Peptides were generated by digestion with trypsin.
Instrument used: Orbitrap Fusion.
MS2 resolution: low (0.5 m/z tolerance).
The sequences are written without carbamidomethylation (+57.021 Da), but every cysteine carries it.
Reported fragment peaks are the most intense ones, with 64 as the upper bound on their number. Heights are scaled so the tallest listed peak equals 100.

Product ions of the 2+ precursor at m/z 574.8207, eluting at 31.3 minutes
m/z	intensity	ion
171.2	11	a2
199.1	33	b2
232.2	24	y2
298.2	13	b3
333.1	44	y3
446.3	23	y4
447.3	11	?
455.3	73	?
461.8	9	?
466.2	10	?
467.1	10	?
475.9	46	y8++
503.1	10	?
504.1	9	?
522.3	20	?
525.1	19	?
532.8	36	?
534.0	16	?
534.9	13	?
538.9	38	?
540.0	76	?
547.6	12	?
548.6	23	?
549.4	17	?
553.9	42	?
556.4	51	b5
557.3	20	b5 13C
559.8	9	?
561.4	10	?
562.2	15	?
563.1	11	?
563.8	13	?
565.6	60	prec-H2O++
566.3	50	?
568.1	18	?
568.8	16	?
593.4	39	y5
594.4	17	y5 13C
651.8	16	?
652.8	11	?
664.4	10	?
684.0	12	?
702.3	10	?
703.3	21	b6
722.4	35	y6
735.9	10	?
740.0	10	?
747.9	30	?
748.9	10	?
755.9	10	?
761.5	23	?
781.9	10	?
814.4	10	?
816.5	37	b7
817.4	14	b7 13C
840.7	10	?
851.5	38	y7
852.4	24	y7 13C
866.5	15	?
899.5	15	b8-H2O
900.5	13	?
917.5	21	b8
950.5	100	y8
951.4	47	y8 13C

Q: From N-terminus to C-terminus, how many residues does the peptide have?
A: Length: 10 residues.

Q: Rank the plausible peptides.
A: VVVEEFLTGR (prob. 99%)

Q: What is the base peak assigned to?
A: m/z 950.5 is due to y8, that is, the last 8 residues (VEEFLTGR), charge 1+.